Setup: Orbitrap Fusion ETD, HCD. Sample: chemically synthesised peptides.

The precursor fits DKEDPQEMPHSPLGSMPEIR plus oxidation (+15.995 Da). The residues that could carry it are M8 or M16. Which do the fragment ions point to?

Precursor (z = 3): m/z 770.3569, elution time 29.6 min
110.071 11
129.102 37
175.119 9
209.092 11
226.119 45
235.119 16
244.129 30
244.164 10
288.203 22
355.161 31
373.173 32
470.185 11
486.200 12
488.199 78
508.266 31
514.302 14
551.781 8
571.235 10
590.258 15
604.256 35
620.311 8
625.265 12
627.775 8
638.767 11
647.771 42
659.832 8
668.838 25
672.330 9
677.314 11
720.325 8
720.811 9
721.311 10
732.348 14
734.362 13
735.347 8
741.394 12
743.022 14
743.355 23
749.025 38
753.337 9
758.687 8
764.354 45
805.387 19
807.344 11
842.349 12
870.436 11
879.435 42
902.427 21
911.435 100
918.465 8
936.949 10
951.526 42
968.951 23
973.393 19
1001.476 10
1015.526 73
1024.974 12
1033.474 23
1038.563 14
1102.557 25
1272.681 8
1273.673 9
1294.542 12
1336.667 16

When tested against b10++ at 604.256, b11++ at 647.771 and y9 at 1015.526, the placement at M16 holds and the placement at M8 does not. With the modification at M16, the peptide reads DKEDPQEMPHSPLGSM[Oxidation]PEIR.

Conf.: 0.99
Matched peaks: 110.071 (imm(H)), 175.119 (y1), 226.119 (b2-H2O), 235.119 (int PH), 244.129 (b2), 288.203 (y2), 355.161 (b3-H2O), 373.173 (b3), 470.185 (b4-H2O), 486.200 (int PQEM), 488.199 (b4), 508.266 (y9++), 514.302 (y4), 551.781 (y10++), 604.256 (b10++), 620.311 (y11++), 638.767 (b11-H2O++), 647.771 (b11++), 659.832 (y12-H2O++), 668.838 (y12++), 734.362 (y13++), 741.394 (y7-CH4SO), 749.025 (precursor-CH4SO+++), 764.354 (precursor-H2O+++), 805.387 (y7), 842.349 (b7), 879.435 (y16-CH4SO++), 902.427 (y16-H2O++), 911.435 (y16++), 918.465 (y8), 936.949 (y17-CH4SO++), 951.526 (y9-CH4SO), 968.951 (y17++), 973.393 (b8), 1001.476 (y18-CH4SO++), 1015.526 (y9), 1033.474 (y18++), 1038.563 (y10-CH4SO), 1102.557 (y10), 1272.681 (y12-CH4SO), 1273.673 (y12-CH4SO isotope), 1294.542 (b11), 1336.667 (y12)